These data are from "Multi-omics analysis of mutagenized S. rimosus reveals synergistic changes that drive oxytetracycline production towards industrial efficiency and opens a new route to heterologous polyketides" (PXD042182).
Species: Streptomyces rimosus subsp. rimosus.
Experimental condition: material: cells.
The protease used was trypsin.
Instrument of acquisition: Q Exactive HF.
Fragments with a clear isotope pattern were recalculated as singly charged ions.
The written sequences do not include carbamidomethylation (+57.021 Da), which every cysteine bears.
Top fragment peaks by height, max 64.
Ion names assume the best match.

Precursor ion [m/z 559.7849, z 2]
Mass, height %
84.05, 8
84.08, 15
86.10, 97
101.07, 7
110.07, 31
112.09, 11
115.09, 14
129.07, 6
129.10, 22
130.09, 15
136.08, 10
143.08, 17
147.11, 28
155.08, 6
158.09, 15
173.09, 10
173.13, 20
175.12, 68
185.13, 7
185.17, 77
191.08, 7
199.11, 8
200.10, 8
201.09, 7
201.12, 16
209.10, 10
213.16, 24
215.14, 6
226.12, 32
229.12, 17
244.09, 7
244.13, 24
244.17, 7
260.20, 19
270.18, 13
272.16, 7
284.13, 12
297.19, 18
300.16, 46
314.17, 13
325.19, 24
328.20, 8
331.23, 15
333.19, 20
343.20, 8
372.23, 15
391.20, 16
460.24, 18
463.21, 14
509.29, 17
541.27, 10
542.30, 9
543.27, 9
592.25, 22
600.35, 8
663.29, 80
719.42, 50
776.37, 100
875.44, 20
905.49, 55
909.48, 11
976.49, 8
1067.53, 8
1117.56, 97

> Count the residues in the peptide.
Its length is 11 residues.

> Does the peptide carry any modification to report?
Negative.

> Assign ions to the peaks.
* 175.12 = y1+ +R
* 463.21 = y4+ +CGA
* 592.25 = y5+ +E
* 663.29 = y6+ +A
* 776.37 = y7+ +I
* 875.44 = y8+ +V
* 976.49 = y9+ +T
* 143.08 = b2+ +AA
* 244.13 = b3+ +T
* 343.20 = b4+ +V
* 158.09 = y1-NH3+
* 226.12 = b3-H2O+
* 325.19 = b4-H2O+
* 115.09 = a2+
* 272.16 = internal ATV
* 314.17 = internal IAE
* 84.05 = E-H2O immonium
* 86.10 = L/I immonium
* 112.09 = R-NH3 immonium

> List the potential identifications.
AATVIAECGAR, 99%

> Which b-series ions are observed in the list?
b2, b3 and b4.

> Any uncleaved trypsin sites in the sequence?
Count: 0.

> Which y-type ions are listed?
y1, y4, y5, y6, y7, y8 and y9.